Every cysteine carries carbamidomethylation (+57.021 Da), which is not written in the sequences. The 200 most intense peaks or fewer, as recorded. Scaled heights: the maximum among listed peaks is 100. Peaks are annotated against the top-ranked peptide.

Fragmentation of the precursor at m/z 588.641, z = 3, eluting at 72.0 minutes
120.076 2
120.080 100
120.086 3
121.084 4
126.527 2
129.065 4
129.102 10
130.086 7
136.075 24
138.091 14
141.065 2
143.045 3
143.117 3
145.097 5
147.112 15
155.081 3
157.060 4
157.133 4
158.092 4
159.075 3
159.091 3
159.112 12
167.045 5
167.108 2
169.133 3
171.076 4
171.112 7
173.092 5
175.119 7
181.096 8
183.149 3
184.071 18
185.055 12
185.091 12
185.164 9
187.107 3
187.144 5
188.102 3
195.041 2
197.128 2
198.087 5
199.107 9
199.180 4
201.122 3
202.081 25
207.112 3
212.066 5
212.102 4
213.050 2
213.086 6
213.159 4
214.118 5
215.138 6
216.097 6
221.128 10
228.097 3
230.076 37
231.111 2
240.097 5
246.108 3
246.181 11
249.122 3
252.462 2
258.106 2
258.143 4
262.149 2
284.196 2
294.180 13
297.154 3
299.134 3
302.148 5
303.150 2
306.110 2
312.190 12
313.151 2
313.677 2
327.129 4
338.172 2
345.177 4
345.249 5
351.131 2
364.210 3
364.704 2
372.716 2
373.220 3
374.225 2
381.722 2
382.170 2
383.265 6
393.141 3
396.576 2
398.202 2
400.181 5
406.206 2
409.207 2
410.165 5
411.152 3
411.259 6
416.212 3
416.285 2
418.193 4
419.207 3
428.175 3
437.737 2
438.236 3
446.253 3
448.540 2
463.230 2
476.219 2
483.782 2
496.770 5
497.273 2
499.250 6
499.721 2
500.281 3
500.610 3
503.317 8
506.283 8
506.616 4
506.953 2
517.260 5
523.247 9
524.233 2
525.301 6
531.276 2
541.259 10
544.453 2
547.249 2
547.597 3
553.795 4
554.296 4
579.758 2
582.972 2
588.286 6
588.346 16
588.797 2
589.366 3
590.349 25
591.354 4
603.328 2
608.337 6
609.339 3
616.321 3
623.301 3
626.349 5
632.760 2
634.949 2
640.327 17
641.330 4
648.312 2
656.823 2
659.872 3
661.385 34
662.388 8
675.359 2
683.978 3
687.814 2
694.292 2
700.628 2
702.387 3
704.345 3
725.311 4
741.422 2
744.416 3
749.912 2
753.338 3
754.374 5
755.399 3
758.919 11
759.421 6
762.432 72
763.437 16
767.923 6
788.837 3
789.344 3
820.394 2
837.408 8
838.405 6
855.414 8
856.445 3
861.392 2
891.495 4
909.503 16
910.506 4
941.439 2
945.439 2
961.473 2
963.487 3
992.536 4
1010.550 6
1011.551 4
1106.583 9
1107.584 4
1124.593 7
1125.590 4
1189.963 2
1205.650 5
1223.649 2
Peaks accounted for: y1 at 147.112; y2 at 246.181; y3 at 345.249; y4 at 416.285; y5 at 503.317; y6 at 590.349; y7 at 661.385; y8 at 762.432; y8++ at 381.722; y9 at 909.503; y10 at 1010.550; y11 at 1124.593; y12 at 1223.649; y15++ at 767.923; b2 at 230.076; b3 at 327.129; b4 at 428.175; b5 at 541.259; b6 at 640.327; b7 at 754.374; b8 at 855.414; y1-H2O at 129.102; y1-NH3 at 130.086; y8-H2O at 744.416; y8-H2O++ at 372.716; y9-H2O at 891.495; y9-H2O++ at 446.253; y10-H2O at 992.536; y10-H2O++ at 496.770; y11-H2O at 1106.583; y11-H2O++ at 553.795; y12-H2O at 1205.650; y12-H2O++ at 603.328; y13-H2O++ at 659.872; y15-H2O++ at 758.919; b2-H2O at 212.066; b2-NH3 at 213.050; b4-H2O at 410.165; b4-NH3 at 411.152; b5-H2O at 523.247; b5-NH3 at 524.233; b6-NH3 at 623.301; b8-H2O at 837.408; a2 at 202.081; a3 at 299.134; a4 at 400.181; parent-NH3+++ at 582.972; AS-H2O internal at 141.065; AV-CO internal at 143.117; TA-CO internal at 145.097; TA-H2O internal at 155.081; AS internal at 159.075; AV internal at 171.112; TA internal at 173.092; PT-H2O internal at 181.096; DP-CO internal at 185.091; LV-CO internal at 185.164; TL-CO internal at 187.144; NT-CO internal at 188.102; TL-H2O internal at 197.128; NT-H2O internal at 198.087; PT internal at 199.107; DP internal at 213.086; LV internal at 213.159; VN internal at 214.118; TL internal at 215.138; NT internal at 216.097; TF-CO internal at 221.128; ASS-H2O internal at 228.097; TF-H2O internal at 231.111; ASS internal at 246.108; TF internal at 249.122; SAV internal at 258.143; PTL-H2O internal at 294.180; PTL internal at 312.190; SSAV internal at 345.177; PTLV internal at 411.259; PTLVN internal at 525.301; PTLVNT internal at 626.349; imm(F) at 120.080; imm(F) 13C at 121.084; y10-H2O++ 13C at 497.273; y11-H2O++ 13C at 554.296; y6 13C at 591.354; b6 13C at 641.330; y7 13C at 662.388; y15-H2O++ 13C at 759.421; y8 13C at 763.437; b8-H2O 13C at 838.405; y9 13C at 910.506; y10 13C at 1011.551; y11-H2O 13C at 1107.584; y11 13C at 1125.590
Sequence: NDPTLVNTFTASSAVVK
How sure: near certain
Formula: C77H126N20O27; Theoretical neutral mass: 1762.9101 Da; Share of listed intensity explained: 67%; Bond coverage: 15 of 16; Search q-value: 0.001; Source protein: Uncharacterized protein (NVIE_016740, A0A060HS03); Protein positions: 219-235; Protein's organism: Nitrososphaera viennensis; Neutral mass: 1762.901 Da; Order not shown by the fragments: N1-D2

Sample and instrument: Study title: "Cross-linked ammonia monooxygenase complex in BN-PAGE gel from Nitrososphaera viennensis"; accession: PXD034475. In terms of species, the sample is from Nitrososphaera viennensis EN76. Sample conditions: strain: EN76; material: membrane protein complex (ammonia monooxygenase band); treatment: DSSO cross-linking; medium: freshwater medium with ammonium chloride and pyruvate, continuous culture; extract: DDM membrane extract, BN-PAGE band 7. Proteins were cut into peptides with trypsin. For these measurements the instrument was Q Exactive HF and fragmentation was done by HCD.